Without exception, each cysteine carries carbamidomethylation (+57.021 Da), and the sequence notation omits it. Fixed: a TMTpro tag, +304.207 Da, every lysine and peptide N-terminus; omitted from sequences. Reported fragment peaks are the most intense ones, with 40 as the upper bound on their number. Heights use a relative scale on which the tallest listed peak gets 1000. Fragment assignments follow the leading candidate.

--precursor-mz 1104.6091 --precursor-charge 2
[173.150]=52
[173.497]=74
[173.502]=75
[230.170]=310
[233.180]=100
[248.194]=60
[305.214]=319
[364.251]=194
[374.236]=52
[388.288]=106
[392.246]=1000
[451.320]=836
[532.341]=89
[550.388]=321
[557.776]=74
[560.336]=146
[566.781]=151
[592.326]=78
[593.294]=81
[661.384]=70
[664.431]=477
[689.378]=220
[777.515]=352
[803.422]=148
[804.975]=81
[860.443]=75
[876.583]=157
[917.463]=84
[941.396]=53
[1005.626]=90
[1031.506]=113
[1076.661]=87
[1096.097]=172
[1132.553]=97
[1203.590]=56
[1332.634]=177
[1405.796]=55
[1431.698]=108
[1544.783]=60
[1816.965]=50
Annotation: {"y1": 451.32, "y2": 550.39, "y3": 664.43, "y4": 777.52, "y5": 876.58, "y6": 1005.63, "y7": 1076.66, "y11": 1405.80, "y15": 1816.97, "b1": 392.25, "b3": 560.34, "b4": 689.38, "b5": 803.42, "b6": 860.44, "b7": 917.46, "b8": 1031.51, "b9": 1132.55, "b10": 1203.59, "b11": 1332.63, "b12": 1431.70, "b13": 1544.78, "a1": 364.25, "a3": 532.34, "a4": 661.38, "prec-NH3++": 1096.10, "intact tag": 305.21}
Plausible peptides:
1) SPAENGGNTAEVLNVK (confident)
Chemical formula: C82[13C]14H160N22[15N]4O32
Monoisotopic mass: 2207.2043 Da
Explained intensity: 80%
Bonds covered: 14 of 15
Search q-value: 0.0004
Neutral mass: 2207.204 Da

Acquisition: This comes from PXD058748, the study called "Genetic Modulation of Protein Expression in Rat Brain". Sample origin: Rattus norvegicus. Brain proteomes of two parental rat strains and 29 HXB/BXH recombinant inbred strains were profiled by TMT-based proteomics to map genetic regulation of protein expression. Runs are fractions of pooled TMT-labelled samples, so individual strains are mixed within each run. The sample: material: whole brain. Enzyme: trypsin. The spectra come from Orbitrap Fusion, and fragmentation was by HCD.